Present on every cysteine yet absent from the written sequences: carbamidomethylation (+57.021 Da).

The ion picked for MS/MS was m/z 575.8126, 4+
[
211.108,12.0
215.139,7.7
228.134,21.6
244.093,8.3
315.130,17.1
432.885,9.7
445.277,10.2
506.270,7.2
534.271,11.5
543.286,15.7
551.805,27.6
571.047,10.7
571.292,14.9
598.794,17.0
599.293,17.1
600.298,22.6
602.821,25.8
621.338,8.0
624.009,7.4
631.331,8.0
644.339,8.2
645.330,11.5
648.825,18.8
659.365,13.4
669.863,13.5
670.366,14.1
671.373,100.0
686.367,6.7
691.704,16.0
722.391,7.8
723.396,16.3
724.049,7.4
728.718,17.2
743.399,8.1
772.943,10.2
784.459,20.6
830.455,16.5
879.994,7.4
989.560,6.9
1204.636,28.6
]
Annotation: 445.277 is y5; 671.373 is y7; 784.459 is y8; 1204.636 is y12; 602.821 is y12^2+; 659.365 is y13^2+; 772.943 is y15^2+; 830.455 is y16^2+; 879.994 is y17^2+; 691.704 is y20^3+; 228.134 is b2; 506.270 is b14^3+; 211.108 is b2-17; 244.093 is internal DQ; 315.130 is internal QAD; 534.271 is internal PEGHL
Best candidate: VQADQVDVKLPEGHLPEGAGLK
Posterior probability: 90%
Elemental formula: C101H166N28O33
Monoisotopic mass: 2299.2172 Da
Matched intensity: 52%
Bonds covered: 9 of 21
Source protein: Protein AHNAK2 (AHNAK2, Q8IVF2)

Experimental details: Species of origin: Homo sapiens. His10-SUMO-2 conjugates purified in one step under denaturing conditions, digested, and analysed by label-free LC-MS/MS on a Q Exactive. Recorded for this sample: strain: U2OS; treatment: hydroxyurea; time: 2 h; extract: His10-SUMO-2 conjugate purification (denaturing). Cleavage enzyme: trypsin. Peptides were fragmented with HCD.